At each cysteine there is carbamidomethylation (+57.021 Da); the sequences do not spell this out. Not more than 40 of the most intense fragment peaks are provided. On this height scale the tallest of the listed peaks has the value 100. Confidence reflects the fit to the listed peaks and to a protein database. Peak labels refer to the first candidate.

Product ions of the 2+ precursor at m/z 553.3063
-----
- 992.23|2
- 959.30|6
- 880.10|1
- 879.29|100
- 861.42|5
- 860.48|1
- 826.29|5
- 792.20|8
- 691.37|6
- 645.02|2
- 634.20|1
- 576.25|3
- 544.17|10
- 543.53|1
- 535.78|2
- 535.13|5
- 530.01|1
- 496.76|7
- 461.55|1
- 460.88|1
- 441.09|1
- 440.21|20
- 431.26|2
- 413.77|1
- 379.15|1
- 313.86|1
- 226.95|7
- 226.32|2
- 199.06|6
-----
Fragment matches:
- 576.25: y5
- 691.37: y6 +D
- 792.20: y7 +T
- 879.29: y8 +S
- 440.21: y8++
- 992.23: y9 +I
- 496.76: y9++
- 226.95: b2 +II
- 645.02: b6
- 959.30: b9 +SKV
- 861.42: y8-H2O
- 199.06: a2
- 544.17: precursor-H2O++
- 880.10: y8 13C
Peptide call: IISTDDSKVK
Reliability: 0.99
Elemental formula: C47H84N12O18
Calculated monoisotopic mass: 1104.6027 Da
Explained intensity: 87%
Protein: Acetate kinase (ackA, A0A2T5IR71)
Position in protein: 367-376
Protein's organism: Trichococcus patagoniensis
Order not shown by the fragments: S7-V9

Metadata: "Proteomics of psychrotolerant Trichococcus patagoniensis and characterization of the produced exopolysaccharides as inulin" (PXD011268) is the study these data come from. Sample species: Trichococcus patagoniensis. Sample conditions: strain: DSM 18806T; material: cells; treatment: growth at 30 °C; extract: French press lysate, in-gel tryptic digest; fraction: gel slice b. The protein sample was treated with trypsin for digestion. The spectra come from LTQ Orbitrap, and fragmentation was by CID. Expect fragment mass errors of up to 0.5 m/z.